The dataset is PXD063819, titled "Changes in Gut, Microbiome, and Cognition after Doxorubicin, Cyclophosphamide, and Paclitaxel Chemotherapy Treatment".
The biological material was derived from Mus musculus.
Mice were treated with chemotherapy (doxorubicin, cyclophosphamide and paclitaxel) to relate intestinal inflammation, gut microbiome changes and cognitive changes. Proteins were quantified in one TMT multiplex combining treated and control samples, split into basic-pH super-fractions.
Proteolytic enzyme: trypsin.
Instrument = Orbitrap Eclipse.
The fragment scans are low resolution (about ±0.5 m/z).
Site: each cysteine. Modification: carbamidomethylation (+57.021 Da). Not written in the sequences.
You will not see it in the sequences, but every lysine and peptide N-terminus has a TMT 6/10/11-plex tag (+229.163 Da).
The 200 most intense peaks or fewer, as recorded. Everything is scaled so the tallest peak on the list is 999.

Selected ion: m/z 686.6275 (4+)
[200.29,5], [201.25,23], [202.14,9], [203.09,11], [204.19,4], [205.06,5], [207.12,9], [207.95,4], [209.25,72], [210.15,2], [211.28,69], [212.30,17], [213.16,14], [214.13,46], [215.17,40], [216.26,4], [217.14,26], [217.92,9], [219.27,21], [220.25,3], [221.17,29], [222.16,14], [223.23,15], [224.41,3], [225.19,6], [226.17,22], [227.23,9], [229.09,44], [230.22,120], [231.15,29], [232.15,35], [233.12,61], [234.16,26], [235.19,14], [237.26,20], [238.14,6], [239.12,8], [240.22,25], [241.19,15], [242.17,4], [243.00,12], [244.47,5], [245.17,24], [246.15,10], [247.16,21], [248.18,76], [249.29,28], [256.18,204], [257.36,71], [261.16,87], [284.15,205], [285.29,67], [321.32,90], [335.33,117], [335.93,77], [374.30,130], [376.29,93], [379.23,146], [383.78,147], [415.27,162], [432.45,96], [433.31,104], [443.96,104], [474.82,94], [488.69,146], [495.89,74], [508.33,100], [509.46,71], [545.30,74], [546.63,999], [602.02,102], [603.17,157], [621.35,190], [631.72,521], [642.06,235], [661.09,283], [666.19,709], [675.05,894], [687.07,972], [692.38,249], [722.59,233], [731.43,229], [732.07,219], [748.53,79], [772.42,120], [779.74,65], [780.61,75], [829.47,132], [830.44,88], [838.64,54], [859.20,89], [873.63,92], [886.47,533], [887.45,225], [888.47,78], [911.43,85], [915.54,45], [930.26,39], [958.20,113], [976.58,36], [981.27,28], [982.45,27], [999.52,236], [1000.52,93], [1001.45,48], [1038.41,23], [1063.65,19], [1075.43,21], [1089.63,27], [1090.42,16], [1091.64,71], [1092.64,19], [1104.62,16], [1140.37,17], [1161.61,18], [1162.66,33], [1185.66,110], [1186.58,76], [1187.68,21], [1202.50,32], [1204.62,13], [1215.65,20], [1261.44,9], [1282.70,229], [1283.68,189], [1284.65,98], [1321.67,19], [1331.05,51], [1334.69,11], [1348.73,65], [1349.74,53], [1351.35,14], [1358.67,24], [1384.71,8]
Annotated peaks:
232.15 y2 +GR
379.23 y3 +F
508.33 y4 +E
621.35 y5 +L
692.38 y6 +A
829.47 y7 +H
415.27 y7^2+
886.47 y8 +G
443.96 y8^2+
999.52 y9 +L
1185.66 y10 +W
1282.70 y11 +P
642.06 y11^2+
335.33 b4^2+
383.78 b5^2+ +P
432.45 b6^2+ +P
976.58 b7 +L
1091.64 b8 +D
546.63 b8^2+
631.72 b10^2+ +LG
1348.73 b11 +S
675.05 b11^2+
731.43 b12^2+ +I
958.20 b16^2+
214.13 y2-H2O
722.59 b12-H2O^2+
830.44 y7 isotope
887.45 y8 isotope
1000.52 y9 isotope
1092.64 b8 isotope
1186.58 y10 isotope
1283.68 y11 isotope
1349.74 b11 isotope
First choice: RPGEPPLDLGSIPWLGHALEFGR
Probability: 99%
Could also be: -
Mods: only the fixed ones
Formula: C124[13C]4H196N33[15N]O33
Calculated mass: 2742.4809 Da
Matched intensity: 51%
Bond coverage: 17 of 22
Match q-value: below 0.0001
Organism: Mus musculus
Precursor neutral mass: 2742.481 Da